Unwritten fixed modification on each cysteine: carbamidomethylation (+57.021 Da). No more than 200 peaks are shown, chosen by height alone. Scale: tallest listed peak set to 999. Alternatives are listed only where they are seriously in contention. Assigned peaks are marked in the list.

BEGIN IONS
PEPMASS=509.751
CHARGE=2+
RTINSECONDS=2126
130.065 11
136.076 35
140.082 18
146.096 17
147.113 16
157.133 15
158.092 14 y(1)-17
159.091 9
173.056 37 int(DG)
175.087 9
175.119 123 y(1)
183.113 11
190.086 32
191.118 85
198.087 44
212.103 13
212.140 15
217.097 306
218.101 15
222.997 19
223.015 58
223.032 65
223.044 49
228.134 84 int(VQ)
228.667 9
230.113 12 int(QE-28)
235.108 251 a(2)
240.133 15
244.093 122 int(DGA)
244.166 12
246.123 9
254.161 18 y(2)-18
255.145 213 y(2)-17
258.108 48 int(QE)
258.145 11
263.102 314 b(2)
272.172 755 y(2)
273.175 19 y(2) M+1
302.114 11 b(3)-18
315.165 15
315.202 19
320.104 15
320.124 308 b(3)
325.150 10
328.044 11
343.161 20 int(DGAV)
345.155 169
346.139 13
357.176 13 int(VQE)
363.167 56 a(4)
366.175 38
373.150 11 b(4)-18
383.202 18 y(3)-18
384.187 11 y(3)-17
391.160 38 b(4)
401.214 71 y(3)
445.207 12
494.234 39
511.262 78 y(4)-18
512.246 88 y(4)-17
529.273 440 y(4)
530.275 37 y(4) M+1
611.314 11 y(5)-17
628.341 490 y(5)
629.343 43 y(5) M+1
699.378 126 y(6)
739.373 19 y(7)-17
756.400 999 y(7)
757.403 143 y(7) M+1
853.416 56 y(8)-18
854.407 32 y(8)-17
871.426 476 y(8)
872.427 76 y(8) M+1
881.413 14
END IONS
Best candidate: FDGAVQEPR
Probability: 99%
Calculated monoisotopic mass: 1017.4880 Da; Explained intensity: 82%; From protein: Sulfurtransferase (KK1_036744, A0A151RH20)

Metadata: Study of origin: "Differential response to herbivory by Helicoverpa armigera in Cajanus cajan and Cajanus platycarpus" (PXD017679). The material is from Cajanus cajan. Proteins were subjected to digestion with trypsin. Measured on Q Exactive HF.